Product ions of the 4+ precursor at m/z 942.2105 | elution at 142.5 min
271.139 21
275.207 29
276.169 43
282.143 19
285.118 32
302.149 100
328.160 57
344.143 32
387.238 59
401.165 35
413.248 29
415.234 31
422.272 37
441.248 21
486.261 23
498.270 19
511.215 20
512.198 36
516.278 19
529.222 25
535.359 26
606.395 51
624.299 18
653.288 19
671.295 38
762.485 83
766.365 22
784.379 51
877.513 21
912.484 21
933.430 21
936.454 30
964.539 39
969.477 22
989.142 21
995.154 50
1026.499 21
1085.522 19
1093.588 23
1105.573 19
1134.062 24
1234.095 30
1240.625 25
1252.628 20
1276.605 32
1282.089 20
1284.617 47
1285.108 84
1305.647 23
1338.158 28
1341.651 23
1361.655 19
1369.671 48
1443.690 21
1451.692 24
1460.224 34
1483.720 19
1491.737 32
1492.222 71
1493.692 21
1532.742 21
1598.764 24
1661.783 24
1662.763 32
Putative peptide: AAQGIDDIPFGITSNTDIFKEYEM[Oxidation]ESDGVALFKK
Reliability: confident, 99%
Calculated mass: 3764.8131 Da | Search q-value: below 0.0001
Fragment annotation: b(3) = 271.139; y(2) = 275.207; internal FK = 276.169; internal PFG = 302.149; b(4) = 328.160; internal IDD = 344.143; internal GIDD = 401.165; a(5) = 413.248; internal IPFG = 415.234; y(3) = 422.272; b(5) = 441.248; internal PFGIT = 516.278; y(4) = 535.359; y(5) = 606.395; b(7)-18 = 653.288; b(7) = 671.295; y(7) = 762.485; b(8)-18 = 766.365; b(8) = 784.379; y(8) = 877.513; y(9) = 964.539; b(11) = 1085.522; y(10) = 1093.588; y(21)^2 = 1234.095; y(11) = 1240.625; y(22)^2 = 1284.617; y(22)^2 iso1 = 1285.108; y(12) = 1369.671; b(15)-17 = 1483.720; y(26)^2 = 1491.737; b(27)-18^2 = 1493.692; y(13) = 1532.742; y(14) = 1661.783

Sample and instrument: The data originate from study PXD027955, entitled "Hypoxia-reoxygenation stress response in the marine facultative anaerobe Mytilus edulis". Organism(s): Mytilus edulis. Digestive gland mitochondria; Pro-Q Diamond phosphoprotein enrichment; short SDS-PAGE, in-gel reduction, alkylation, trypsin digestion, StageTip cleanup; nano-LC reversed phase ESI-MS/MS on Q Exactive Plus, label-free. Conditions of this sample: material: digestive gland mitochondria; extract: phosphoprotein enrichment; treatment: normoxic control. enzyme=trypsin.